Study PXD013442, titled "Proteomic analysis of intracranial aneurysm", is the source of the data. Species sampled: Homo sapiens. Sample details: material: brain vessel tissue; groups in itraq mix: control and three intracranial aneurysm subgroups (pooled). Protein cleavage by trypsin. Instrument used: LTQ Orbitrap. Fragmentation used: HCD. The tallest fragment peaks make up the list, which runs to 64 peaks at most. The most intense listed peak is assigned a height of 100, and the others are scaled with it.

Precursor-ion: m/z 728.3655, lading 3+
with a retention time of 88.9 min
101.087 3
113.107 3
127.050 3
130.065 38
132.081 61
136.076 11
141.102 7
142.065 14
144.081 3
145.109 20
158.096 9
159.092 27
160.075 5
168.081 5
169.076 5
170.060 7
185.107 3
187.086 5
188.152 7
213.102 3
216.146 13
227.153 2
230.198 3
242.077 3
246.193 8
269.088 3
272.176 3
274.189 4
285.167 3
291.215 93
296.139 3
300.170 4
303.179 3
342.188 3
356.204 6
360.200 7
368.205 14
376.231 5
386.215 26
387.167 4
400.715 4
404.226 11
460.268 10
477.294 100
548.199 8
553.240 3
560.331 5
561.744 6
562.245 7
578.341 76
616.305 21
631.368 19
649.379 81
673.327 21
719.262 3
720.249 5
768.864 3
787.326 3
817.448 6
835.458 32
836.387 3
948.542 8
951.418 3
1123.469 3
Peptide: (itraq4)-ASTPN(deam)GYDNGIIWATWK(itraq4)
Confidence in the match: 0.98
Close rivals: none
Modified residues: an iTRAQ 4-plex tag on the N-terminus, deamidation on N5 and an iTRAQ 4-plex tag on K17 | Molecular formula: C95[13C]6H147N23[15N]2O29 | Calculated monoisotopic mass: 2182.0939 Da | Share of listed intensity explained: 70% | From protein: Fibrinogen gamma chain (FGG, P02679) | Organism: Homo sapiens | Measured neutral mass: 2182.075 Da
Assigned peaks:
136.08,imm Y
145.11,tag ion
159.09,imm W
188.15,a1
216.15,b1
272.18,int(IW-CO)
274.19,y1-NH3
285.17,b2-H2O
291.22,y1
300.17,int(IW)
303.18,b2
376.23,a3
386.22,b3-H2O
404.23,b3
460.27,y2-NH3
477.29,y2
548.20,int(PN(deam)GYD)
560.33,y3-H2O
578.34,y3
616.31,b5
631.37,y4-H2O
649.38,y4
673.33,b6
817.45,y5-H2O
835.46,y5
836.39,b7
948.54,y6
951.42,b8